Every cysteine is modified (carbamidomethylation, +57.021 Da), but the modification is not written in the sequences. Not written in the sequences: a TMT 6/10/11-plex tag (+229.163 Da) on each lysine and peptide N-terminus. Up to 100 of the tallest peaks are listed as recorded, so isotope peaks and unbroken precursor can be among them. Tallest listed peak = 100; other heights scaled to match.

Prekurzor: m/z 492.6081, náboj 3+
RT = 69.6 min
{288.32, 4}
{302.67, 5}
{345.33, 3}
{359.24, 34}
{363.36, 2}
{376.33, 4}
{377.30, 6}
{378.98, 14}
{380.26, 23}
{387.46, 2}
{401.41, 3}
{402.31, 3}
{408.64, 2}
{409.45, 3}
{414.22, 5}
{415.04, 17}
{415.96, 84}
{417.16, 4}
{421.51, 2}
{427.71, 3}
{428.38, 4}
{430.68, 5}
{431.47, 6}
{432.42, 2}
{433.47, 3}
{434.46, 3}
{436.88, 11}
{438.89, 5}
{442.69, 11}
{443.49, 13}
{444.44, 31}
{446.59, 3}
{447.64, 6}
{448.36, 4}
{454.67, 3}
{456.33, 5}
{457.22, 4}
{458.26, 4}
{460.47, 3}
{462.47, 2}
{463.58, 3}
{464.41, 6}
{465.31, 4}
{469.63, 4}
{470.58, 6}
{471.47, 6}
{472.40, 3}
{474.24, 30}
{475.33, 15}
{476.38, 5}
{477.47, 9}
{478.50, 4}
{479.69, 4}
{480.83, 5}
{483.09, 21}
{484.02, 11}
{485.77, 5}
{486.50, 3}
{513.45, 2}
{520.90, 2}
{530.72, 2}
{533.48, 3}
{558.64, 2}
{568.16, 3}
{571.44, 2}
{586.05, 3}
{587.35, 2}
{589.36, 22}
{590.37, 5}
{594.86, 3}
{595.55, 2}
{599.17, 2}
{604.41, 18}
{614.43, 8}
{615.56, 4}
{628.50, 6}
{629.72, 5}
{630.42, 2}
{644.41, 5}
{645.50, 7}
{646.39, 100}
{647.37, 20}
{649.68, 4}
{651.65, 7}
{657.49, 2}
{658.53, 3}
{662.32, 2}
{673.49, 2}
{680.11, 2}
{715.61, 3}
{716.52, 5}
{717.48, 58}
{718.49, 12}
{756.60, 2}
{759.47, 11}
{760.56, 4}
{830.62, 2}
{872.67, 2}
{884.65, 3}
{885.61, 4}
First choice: VM(+15.99)GALLGDGEIR
Estimated probability: 99%
Precursor error: +0.6 ppm | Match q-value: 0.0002 | Protein match: D-3-phosphoglycerate dehydrogenase (Synpcc7942_1501, Q31N38) | Organism: Synechococcus elongatus | Precursor neutral mass: 1474.802 Da | Residues the ladder does not order: V1-A4, G9-E10, I11-R12
Peaks accounted for: {"646.39": "y(6)+", "415.96": "b(6)++", "717.48": "b(5)+", "359.24": "b(5)++", "444.44": "b(7)++", "474.24": "y(4)+", "380.26": "y(7)++", "589.36": "y(5)+", "647.37": "y(6)+ isotope", "604.41": "b(4)+", "718.49": "b(5)+ isotope", "436.88": "y(8)++", "759.47": "y(7)+", "590.37": "y(5)+ isotope", "448.36": "a(2)+", "288.32": "y(2)+", "760.56": "y(7)+ isotope", "830.62": "b(6)+"}

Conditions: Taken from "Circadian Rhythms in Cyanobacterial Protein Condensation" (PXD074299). The material is from Synechococcus elongatus PCC 7942 = FACHB-805. Sample details: strain: PCC 7942; time: dawn; extract: soluble supernatant fraction. Digested with trypsin. Run on Orbitrap Fusion Lumos, fragmented with CID. The fragment scans are low resolution (about ±0.5 m/z).